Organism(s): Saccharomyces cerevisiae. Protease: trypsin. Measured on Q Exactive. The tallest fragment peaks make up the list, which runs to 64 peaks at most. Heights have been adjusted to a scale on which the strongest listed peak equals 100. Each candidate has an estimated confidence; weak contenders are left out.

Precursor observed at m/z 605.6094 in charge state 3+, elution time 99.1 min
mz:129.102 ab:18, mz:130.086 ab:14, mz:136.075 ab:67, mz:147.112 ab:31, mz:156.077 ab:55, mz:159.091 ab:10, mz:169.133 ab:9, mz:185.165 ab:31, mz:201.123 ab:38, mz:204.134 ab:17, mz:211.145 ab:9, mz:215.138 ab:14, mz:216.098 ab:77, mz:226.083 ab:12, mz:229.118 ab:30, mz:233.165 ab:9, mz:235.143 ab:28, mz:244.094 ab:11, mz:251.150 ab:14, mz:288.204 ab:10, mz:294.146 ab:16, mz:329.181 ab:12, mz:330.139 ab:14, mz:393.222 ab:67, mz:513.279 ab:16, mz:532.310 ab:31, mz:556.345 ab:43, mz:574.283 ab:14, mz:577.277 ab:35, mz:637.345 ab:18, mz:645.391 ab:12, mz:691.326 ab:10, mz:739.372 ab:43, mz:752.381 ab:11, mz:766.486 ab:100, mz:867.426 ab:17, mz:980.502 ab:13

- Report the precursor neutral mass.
  With 1.00728 as the proton mass, (m/z − 1.00728) × 3 = 1813.806 Da.

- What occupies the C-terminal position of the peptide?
  The residue is lysine (K).

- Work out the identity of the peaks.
  147.11  y1 +K
294.15  y2 +M[Oxidation]
577.28  y4 +PW
691.33  y5 +N
251.15  b2 +HL
393.22  b4 +AA
637.35  b6 +PF
129.10  y1-H2O
130.09  y1-NH3
513.28  y4-CH4SO
159.09  immonium W

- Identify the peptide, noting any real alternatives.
  HLAAPFENDENPWM[Oxidation]K
Estimated confidence: 0.99